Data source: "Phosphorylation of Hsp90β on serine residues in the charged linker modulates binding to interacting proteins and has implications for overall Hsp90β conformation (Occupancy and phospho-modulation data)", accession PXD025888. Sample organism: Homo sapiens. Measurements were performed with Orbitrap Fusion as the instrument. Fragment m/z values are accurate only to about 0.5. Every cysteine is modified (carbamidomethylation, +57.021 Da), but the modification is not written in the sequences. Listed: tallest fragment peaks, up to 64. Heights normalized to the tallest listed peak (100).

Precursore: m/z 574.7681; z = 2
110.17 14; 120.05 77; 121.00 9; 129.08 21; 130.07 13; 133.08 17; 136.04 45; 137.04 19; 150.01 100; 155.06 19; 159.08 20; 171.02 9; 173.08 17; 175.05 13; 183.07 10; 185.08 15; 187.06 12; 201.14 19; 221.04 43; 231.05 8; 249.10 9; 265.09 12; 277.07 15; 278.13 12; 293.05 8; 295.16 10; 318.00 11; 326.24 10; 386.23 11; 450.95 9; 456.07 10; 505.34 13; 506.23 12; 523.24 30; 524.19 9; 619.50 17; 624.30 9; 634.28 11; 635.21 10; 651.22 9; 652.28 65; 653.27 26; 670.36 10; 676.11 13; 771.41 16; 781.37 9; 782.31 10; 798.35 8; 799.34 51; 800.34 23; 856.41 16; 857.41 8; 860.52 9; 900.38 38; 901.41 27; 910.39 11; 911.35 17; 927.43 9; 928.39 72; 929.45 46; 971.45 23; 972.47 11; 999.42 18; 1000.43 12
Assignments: 150.01 y1, 120.05 immonium F, 928.39 b7, 652.28 b5, 799.34 b6, 929.45 b7 iso1, 221.04 y2, 523.24 b4, 653.27 b5 iso1, 971.45 a8, 800.34 b6 iso1, 999.42 b8, 911.35 b7-NH3, 277.07 b2-H2O, 1000.43 b8 iso1, 910.39 b7-H2O, 634.28 b5-H2O, 295.16 b2, 782.31 b6-NH3, 624.30 a5, 781.37 b6-H2O, 524.19 b4 iso1
Peptide: QR[+10.0083]IDEFEAM
Confidence: 99%
PTMs: a heavy SILAC label on R2
Elemental formula: C42[13C]6H75N9[15N]4O17S
Calculated monoisotopic mass: 1147.5207 Da
Mass error: +0.8 ppm
Taxon: Homo sapiens
Order not fixed by the main ion series: Q1-R2, I3-D4